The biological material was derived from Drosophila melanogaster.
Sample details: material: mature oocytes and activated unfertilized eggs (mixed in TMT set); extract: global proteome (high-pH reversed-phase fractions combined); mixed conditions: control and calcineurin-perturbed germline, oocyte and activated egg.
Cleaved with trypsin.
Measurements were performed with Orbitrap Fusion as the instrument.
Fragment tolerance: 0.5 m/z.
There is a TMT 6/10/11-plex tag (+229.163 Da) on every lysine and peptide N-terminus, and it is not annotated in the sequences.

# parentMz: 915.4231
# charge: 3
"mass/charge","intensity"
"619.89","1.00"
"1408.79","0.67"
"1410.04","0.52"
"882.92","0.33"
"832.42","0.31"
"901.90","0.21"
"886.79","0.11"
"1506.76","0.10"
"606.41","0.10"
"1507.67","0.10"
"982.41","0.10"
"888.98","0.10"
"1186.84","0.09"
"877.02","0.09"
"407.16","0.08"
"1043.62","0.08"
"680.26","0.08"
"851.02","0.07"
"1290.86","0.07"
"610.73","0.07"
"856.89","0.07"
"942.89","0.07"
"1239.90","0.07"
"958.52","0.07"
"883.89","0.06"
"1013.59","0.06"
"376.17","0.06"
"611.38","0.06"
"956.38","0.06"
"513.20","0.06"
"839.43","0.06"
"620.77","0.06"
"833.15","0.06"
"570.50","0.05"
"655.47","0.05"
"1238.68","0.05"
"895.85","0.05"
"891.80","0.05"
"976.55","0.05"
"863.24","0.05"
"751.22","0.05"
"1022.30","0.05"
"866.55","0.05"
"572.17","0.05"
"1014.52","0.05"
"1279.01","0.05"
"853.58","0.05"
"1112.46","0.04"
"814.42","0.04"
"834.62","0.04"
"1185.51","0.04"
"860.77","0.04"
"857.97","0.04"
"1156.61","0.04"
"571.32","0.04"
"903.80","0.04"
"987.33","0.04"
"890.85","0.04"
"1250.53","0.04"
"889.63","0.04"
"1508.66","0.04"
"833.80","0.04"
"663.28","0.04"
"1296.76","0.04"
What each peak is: 376.17 -> y1 +K; 606.41 -> y3 +TE; 832.42 -> y5 +PE; 1013.59 -> y6 +T[+79.9663]; 1238.68 -> y8 +PQ; 619.89 -> y8 2+; 570.50 -> b3 +DQP; 1506.76 -> b11; 866.55 -> b13 2+ +PQ; 814.42 -> y5-H2O; 1043.62 -> y7-H3PO4; 853.58 -> y13-H3PO4 2+; 982.41 -> y15-H3PO4 2+; 1408.79 -> b11-H3PO4; 882.92 -> precursor-H3PO4 3+; 1014.52 -> y6 isotope; 1507.67 -> b11 isotope
Likeliest peptide: DQPIEEANNS[+79.9663]VPQT[+79.9663]PETEK, 0.99
Modified residues: phosphorylation on S10 and phosphorylation on T14
Error: +2.8 ppm
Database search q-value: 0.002
Source protein: Jabba, isoform C (Jabba, B7YZK5)
Residues: 506-524
Organism: Drosophila melanogaster
Order not fixed by the main ion series: D1-P3, I4-V11, P12-Q13, P15-E16, T17-E18